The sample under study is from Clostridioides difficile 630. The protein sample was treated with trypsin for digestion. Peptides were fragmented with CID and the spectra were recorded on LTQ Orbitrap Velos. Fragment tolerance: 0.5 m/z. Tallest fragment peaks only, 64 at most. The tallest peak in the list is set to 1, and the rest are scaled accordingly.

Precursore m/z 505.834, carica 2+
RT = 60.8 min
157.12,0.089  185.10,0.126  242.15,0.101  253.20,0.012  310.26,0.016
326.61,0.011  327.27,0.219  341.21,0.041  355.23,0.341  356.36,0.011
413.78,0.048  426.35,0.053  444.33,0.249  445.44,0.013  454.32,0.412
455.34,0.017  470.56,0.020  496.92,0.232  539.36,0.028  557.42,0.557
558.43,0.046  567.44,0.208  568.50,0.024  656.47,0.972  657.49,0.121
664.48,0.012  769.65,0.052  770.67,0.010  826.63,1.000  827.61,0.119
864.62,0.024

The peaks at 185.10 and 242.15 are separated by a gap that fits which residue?
Peak-to-peak difference 57.05; matches glycine (G), residue mass 57.02.

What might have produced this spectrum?
AIGLVIPSLK (99%)

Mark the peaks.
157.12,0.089[a2]  185.10,0.126[b2]  242.15,0.101[b3]  253.20,0.012[?]  310.26,0.016[?]
326.61,0.011[?]  327.27,0.219[a4]  341.21,0.041[?]  355.23,0.341[b4]  356.36,0.011[b4 13C]
413.78,0.048[y8²⁺]  426.35,0.053[?]  444.33,0.249[y4]  445.44,0.013[y4 13C]  454.32,0.412[b5]
455.34,0.017[b5 13C]  470.56,0.020[?]  496.92,0.232[p-H2O²⁺]  539.36,0.028[y5-H2O]  557.42,0.557[y5]
558.43,0.046[y5 13C]  567.44,0.208[b6]  568.50,0.024[b6 13C]  656.47,0.972[y6]  657.49,0.121[y6 13C]
664.48,0.012[b7]  769.65,0.052[y7]  770.67,0.010[y7 13C]  826.63,1.000[y8]  827.61,0.119[y8 13C]
864.62,0.024[b9]

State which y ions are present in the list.
y4, y5, y6, y7 and y8.

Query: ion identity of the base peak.
m/z: 826.63 | Ion: y8 | Description: the last 8 residues (GLVIPSLK), charge 1+

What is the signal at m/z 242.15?
The identity of the m/z 242.15 peak is b3: the first 3 residues (AIG), charge 1+.